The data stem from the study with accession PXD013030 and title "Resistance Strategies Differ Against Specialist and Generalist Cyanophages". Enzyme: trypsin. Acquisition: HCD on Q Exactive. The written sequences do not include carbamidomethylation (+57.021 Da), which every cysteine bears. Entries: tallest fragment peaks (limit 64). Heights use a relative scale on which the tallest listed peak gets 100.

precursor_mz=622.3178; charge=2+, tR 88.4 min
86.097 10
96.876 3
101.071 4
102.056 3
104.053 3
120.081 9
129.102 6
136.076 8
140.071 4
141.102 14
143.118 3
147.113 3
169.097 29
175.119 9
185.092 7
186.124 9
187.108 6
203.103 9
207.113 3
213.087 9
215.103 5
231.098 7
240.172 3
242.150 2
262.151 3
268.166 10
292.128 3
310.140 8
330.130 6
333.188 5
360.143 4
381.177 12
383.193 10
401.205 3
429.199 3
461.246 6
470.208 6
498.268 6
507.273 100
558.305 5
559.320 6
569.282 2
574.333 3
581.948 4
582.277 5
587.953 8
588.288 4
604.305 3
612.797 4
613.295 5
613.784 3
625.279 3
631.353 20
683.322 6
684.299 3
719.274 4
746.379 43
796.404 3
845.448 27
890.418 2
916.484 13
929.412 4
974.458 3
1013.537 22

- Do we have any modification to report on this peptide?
  None.

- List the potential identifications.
  ETPAVDGLQASR
Estimated probability: 99%

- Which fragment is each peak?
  {"86.097": "Imm-L/I", "101.071": "Imm-Q", "102.056": "a1", "141.102": "int(PA-28)", "169.097": "int(PA)", "175.119": "y1", "187.108": "int(VD-28)", "203.103": "a2", "213.087": "b2-18", "215.103": "int(VD)", "231.098": "b2", "242.150": "int(LQ)", "262.151": "y2", "268.166": "int(PAV)", "310.140": "b3-18", "333.188": "y3", "381.177": "b4-18", "383.193": "int(PAVD)", "461.246": "y4", "498.268": "y10-18(2+)", "507.273": "y10(2+)", "574.333": "y5", "631.353": "y6", "746.379": "y7", "845.448": "y8", "916.484": "y9", "1013.537": "y10"}